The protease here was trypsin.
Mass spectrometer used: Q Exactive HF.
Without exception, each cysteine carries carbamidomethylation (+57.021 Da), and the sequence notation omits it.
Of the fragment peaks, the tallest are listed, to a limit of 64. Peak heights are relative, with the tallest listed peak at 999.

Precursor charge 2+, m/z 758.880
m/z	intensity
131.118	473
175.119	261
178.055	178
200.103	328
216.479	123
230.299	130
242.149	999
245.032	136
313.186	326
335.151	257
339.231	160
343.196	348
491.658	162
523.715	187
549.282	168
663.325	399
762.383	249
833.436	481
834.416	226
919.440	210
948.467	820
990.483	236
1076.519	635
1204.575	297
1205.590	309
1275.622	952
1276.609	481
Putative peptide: LQAQQDAVNTICR [0.99]
Chemical formula: C61H105N21O22S; Intensity explained: 65%; Bonds covered: 10 of 12; Neutral mass: 1515.745 Da; Order taken from the database: L1-Q2, T10-I11
Peak identities: y1 175.119, y2 335.151, y4 549.282, y5 663.325, y6 762.383, y7 833.436, y8 948.467, y9 1076.519, y10 1204.575, y11 1275.622, b2 242.149, b3 313.186, internal QA 200.103